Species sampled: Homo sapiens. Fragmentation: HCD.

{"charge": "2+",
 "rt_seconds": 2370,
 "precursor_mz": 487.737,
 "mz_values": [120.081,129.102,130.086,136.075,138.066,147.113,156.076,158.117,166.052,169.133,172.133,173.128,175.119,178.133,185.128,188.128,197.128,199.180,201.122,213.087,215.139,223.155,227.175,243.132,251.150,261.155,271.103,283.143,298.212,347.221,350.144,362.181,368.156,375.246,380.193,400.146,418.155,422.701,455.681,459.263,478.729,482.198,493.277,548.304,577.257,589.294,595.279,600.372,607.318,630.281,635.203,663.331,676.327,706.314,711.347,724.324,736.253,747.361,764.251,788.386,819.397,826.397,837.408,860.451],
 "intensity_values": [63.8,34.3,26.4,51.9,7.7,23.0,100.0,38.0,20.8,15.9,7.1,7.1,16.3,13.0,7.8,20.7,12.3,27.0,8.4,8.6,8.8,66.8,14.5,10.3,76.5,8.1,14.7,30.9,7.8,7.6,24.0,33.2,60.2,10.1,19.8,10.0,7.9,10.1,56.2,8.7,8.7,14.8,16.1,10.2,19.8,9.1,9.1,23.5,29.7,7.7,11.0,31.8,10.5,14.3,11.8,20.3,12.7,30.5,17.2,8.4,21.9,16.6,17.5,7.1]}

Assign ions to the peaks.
{"156.076": "y1", "271.103": "y2", "368.156": "y3", "482.198": "y4", "595.279": "y5", "724.324": "y6", "837.408": "y7", "251.150": "b2", "380.193": "b3", "493.277": "b4", "607.318": "b5", "819.397": "b7", "138.066": "y1-H2O", "350.144": "y3-H2O", "706.314": "y6-H2O", "362.181": "b3-H2O", "223.155": "a2", "478.729": "p-H2O²⁺"}

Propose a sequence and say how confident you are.
HLEINPDH
Match probability: 99%
Alternative assignments: none